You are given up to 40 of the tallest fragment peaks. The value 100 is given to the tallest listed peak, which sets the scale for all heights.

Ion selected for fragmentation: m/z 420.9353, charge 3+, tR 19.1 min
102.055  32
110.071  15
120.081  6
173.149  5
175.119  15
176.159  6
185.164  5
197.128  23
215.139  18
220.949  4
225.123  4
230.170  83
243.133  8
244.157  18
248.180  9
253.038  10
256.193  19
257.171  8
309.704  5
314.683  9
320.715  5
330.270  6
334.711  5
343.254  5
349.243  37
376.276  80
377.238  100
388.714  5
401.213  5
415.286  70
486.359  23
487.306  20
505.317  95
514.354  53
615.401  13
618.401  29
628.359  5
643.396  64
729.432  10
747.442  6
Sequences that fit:
  K(+229.16)GVEIEK(+229.16) [leaning]
Precursor neutral mass: 1259.784 Da
Identified fragments: 376.28 (y(1)) | 505.32 (y(2)) | 618.40 (y(3)) | 309.70 (y(3)^2) | 747.44 (y(4)) | 415.29 (b(2)) | 514.35 (b(3)) | 643.40 (b(4)) | 487.31 (y(2)-H2O) | 244.16 (y(2)-H2O^2) | 729.43 (y(4)-H2O) | 330.27 (a(1)) | 486.36 (a(3)) | 615.40 (a(4)) | 215.14 (int EI-CO) | 225.12 (int EI-H2O) | 243.13 (int EI) | 102.06 (imm. E) | 230.17 (tag ion)

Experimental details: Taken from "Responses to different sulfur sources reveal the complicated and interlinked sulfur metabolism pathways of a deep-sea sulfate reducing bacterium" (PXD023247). The sample is from Oceanidesulfovibrio marinus. Experimental condition: run type: fraction series; strain: CS1; material: cells. The sample was digested using trypsin. Spectra from Q Exactive Plus, fragmentation method HCD.